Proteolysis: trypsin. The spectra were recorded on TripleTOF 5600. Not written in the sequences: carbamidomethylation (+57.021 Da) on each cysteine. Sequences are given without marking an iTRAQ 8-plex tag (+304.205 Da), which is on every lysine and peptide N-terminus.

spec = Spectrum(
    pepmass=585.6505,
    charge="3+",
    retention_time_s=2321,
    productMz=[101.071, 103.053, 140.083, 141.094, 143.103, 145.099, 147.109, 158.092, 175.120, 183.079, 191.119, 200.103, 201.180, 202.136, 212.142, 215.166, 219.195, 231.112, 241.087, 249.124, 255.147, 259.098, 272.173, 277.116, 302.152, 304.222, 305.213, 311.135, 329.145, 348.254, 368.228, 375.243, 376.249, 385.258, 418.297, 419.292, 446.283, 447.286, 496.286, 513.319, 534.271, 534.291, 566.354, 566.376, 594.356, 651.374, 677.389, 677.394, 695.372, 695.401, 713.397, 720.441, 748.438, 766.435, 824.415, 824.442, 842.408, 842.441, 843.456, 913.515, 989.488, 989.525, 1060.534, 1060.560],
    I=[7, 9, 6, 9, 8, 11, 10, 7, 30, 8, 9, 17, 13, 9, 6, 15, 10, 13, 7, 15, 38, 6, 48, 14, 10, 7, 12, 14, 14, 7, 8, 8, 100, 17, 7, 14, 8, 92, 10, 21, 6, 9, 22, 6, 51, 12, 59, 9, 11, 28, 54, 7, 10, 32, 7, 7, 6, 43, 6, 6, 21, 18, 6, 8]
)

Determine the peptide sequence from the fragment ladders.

The neutral mass is 1753.930 Da for the 3+ precursor at m/z 585.6505.

The y series goes from the C-terminus, and its starting value is water plus a proton (19.018):
y1 175.120: +156.102 = R
y2 272.173: +97.053 = P
y3 385.258: +113.085 = L/I
y4 513.319: +128.061 = Q
y6 713.397: +200.078 = a gap that could be A + E
y7 842.441: +129.044 = E
y9 1060.534: +218.093 = a gap that could be A + F
MH+ exceeds the last y ion by 694.40, corresponding to an open gap

With a proton (1.007) as the starting point, the b ladder from the N-terminus reads:
b1 376.249: +375.242 = A with the terminal +304.21
b2 447.286: +71.037 = A
b3 594.356: +147.070 = F
b4 695.401: +101.045 = T
b5 766.435: +71.034 = A
b6 913.515: +147.080 = F

That gives AAFTAFE[200.078]QLPR; these steps do not settle the rest. Read L as L or I.

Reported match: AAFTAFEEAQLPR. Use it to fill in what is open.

Gap 200.078 -> EA (200.080)
Calculated mass 1753.931 Da; observed 1753.930 Da.

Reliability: almost certain
What each peak is: 376.249 b1; 447.286 b2; 713.397 y6; 594.356 b3; 272.173 y2; 842.441 y7; 255.147 y2-NH3; 766.435 b5; 175.120 y1; 695.401 b4; 566.354 a3; 989.488 y8; 513.319 y4; 385.258 y3; 200.103 int(AQ); 249.124 int(FT); 329.145 int(EAQ); 311.135 int(EAQ-H2O); 419.292 a2; 231.112 int(FT-H2O); 305.213 whole tag; 695.372 y6-H2O; 748.438 b5-H2O; 496.286 y4-NH3; 677.394 b4-H2O; 368.228 y3-NH3; 348.254 a1; 158.092 y1-NH3; 101.071 immonium Q; 824.415 y7-H2O; 1060.534 y9; 913.515 b6